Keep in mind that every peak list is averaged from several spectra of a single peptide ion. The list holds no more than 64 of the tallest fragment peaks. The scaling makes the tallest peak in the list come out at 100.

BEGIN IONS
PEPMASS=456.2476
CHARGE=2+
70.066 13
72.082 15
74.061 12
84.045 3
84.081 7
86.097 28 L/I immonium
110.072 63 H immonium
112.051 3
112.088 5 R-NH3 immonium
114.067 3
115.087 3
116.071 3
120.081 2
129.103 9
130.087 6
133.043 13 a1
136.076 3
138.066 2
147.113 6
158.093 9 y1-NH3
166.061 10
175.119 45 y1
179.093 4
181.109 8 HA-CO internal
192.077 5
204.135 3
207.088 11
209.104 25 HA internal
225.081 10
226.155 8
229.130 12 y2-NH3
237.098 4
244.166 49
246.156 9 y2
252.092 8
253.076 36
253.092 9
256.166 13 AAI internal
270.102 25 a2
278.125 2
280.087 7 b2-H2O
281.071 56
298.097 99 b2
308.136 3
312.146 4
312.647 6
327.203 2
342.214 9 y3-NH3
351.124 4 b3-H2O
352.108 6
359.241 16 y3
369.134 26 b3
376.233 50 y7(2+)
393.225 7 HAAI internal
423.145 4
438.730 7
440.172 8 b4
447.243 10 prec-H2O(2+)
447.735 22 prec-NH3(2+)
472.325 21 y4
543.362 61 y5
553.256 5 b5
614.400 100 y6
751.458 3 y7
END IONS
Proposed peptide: C[Carbamidomethyl]HAAIIAR 0.99
PTMs: carbamidomethylation on C1
Chemical formula: C38H66N14O10S
Matched intensity: 67%
Backbone bonds with an ion: 7 of 7
From protein: Phosphoenolpyruvate synthase (ppsA, P23538)
Order not shown by the fragments: none

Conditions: Organism(s): Escherichia coli. Fragmentation | HCD.